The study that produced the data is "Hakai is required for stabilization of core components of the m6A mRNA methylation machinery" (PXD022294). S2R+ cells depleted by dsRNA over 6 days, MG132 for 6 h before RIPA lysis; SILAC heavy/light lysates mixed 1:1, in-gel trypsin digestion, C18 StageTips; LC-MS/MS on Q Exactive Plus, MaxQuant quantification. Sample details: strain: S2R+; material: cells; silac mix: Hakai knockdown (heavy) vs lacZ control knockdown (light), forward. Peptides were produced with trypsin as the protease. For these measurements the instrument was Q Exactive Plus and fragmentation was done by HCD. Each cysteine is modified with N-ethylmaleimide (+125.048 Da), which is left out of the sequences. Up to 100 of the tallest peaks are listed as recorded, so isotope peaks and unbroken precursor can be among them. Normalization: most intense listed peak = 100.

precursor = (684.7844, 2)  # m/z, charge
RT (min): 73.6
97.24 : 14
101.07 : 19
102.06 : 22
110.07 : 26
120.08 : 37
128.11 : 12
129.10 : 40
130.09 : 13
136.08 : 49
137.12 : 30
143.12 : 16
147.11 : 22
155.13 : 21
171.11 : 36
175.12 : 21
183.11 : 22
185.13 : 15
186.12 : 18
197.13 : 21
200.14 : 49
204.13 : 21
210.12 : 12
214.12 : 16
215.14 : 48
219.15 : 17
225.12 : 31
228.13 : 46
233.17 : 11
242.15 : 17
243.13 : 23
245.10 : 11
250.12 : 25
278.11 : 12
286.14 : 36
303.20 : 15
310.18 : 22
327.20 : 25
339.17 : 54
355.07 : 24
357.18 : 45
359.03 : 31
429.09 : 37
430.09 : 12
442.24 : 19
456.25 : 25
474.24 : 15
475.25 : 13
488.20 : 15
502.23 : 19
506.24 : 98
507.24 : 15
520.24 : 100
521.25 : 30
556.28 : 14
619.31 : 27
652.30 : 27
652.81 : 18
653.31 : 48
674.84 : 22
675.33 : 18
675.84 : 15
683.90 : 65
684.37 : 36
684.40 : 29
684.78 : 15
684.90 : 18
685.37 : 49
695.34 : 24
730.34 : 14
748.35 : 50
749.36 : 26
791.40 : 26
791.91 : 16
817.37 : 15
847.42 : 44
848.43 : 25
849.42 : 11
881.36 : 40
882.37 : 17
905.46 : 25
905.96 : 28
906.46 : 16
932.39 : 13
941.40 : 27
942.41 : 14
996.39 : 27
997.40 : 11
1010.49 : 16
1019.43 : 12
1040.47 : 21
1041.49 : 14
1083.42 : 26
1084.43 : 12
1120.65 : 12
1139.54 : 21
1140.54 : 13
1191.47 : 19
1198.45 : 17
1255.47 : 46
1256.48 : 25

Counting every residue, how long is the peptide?
Peptide length = 11 residues.

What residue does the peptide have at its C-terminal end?
R, that is, arginine.

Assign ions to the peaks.
506.24 y4 | 653.31 y5 | 1255.47 y10 | 881.36 y6 | 120.08 F immonium | 171.11 b2 | 286.14 b3 | 996.39 y7 | 1083.42 y8 | 1256.48 y10 13C | 175.12 y1 | 1191.47 y10-CH4SO | 442.24 y4-CH4SO | 1198.45 y9 | 882.37 y6 13C | 143.12 a2 | 488.20 b5 | 684.78 precursor++ | 507.24 y4 13C | 932.39 y7-CH4SO | 1084.43 y8 13C | 1019.43 y8-CH4SO | 997.40 y7 13C

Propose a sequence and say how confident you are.
- IGDSDCFPM(ox)SR, probability 0.99
Probably co-isolated: ELNYVEVPM(ox)EK (2+, m/z 683.84): 147.11 y1 | 243.13 b2 | 357.18 b3 | 520.24 b4 | 619.31 b5 | 748.35 b6 | 847.42 b7 | 1010.49 y8